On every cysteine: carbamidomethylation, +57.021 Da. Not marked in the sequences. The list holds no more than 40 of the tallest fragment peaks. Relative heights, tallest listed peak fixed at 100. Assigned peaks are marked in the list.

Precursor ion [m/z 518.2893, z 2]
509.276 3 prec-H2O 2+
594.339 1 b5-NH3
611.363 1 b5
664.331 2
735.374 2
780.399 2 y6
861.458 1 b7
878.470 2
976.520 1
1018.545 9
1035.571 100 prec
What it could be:
* RVNIQSYR, high, 90%
Mods: none; Chemical formula: C44H74N16O13; Calculated monoisotopic mass: 1034.5621 Da; Mass error: +1.9 ppm; Protein match: Small ribosomal subunit protein uS4 (rpsD, Q57DS5); Residues: 127-134; Precursor neutral mass: 1034.564 Da

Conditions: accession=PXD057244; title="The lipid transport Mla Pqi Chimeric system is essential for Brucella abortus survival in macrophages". The sample material stems from Brucella abortus. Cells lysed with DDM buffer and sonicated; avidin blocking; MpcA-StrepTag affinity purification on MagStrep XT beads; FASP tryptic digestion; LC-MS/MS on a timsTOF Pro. Proteolysis was carried out with trypsin. Tandem mass spectra were obtained on timsTOF Pro.